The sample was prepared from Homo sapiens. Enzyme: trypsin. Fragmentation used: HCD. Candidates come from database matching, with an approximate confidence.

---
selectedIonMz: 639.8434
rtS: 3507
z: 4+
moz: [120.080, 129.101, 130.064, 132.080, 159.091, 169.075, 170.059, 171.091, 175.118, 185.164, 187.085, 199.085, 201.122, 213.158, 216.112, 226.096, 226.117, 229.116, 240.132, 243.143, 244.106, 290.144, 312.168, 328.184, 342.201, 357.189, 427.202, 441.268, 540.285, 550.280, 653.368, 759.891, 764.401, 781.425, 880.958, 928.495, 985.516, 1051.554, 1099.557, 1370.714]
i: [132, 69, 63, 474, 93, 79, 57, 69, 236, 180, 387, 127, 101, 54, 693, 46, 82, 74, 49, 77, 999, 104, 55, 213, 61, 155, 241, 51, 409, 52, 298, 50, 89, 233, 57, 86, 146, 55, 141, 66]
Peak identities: 175.118 -> y1+ +R, 290.144 -> y2+ +D, 427.202 -> y3+ +H, 540.285 -> y4+ +L, 653.368 -> y5+ +I, 781.425 -> y6+ +Q, 928.495 -> y7+ +F, 985.516 -> y8+ +G, 1099.557 -> y9+ +N, 550.280 -> y9++, 1370.714 -> y12+ +GTL, 244.106 -> b2+ +GW, 357.189 -> b3+ +L, 764.401 -> y6-NH3+, 226.096 -> b2-H2O+, 216.112 -> a2+, 185.164 -> int LV-CO, 201.122 -> int DL-CO, 213.158 -> int LV, 229.116 -> int DL, 243.143 -> int NK, 328.184 -> int LVD, 342.201 -> int DLI, 441.268 -> int LVDL, 120.080 -> Imm-F, 159.091 -> Imm-W
Interpretation: GWLVDLINKFGTLNGFQILHDR
Reliability: 0.50
Lower-ranked matches: GWLVDLLNKFGTLNGFQILHDR (prob. 0.50)
These differ only by I and L, which have the same mass.